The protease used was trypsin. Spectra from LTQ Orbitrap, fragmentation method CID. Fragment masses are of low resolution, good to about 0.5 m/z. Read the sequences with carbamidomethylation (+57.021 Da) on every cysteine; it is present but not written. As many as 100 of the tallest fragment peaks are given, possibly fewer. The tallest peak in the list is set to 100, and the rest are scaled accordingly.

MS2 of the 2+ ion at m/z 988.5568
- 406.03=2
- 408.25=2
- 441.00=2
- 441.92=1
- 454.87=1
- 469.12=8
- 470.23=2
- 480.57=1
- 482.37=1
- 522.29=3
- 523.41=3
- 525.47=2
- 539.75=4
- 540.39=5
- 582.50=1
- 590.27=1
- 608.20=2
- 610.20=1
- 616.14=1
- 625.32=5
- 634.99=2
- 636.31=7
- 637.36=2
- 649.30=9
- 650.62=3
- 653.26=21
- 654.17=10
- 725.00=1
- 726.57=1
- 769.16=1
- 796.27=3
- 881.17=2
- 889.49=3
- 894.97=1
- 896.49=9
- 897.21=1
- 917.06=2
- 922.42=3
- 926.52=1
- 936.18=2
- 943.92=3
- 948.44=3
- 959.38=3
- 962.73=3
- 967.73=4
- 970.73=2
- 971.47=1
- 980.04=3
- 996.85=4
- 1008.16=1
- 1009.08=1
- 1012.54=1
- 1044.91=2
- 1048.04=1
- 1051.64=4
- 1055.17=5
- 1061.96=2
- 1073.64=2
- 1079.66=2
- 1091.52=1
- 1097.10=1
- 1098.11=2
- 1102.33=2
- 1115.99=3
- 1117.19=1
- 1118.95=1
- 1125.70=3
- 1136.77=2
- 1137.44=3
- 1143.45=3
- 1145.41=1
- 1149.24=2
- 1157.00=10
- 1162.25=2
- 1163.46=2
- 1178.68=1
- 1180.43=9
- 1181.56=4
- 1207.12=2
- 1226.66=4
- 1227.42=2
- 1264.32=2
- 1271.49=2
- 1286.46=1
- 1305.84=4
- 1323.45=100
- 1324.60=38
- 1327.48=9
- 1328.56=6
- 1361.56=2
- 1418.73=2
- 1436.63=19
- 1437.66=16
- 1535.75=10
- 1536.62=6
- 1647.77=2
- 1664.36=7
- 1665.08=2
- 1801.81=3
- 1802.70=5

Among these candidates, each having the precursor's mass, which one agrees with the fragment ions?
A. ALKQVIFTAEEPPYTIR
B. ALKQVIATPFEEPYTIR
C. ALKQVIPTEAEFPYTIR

C: ALKQVIPTEAEFPYTIR. Matching the b and y ions to the spectrum gives 12 for A, 12 for B and 17 for C.

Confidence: 0.90
Annotated peaks:
522.29 b5-H2O
540.39 b5
625.32 a6
636.31 b6-NH3
637.36 b6-NH3 iso1
649.30 y5
653.26 b6
654.17 b6 iso1
796.27 y6
896.49 y15^2
1051.64 b10
1180.43 b11
1181.56 b11 iso1
1226.66 y10
1323.45 y11
1324.60 y11 iso1
1327.48 b12
1328.56 b12 iso1
1436.63 y12
1437.66 y12 iso1
1535.75 y13
1536.62 y13 iso1
1801.81 b16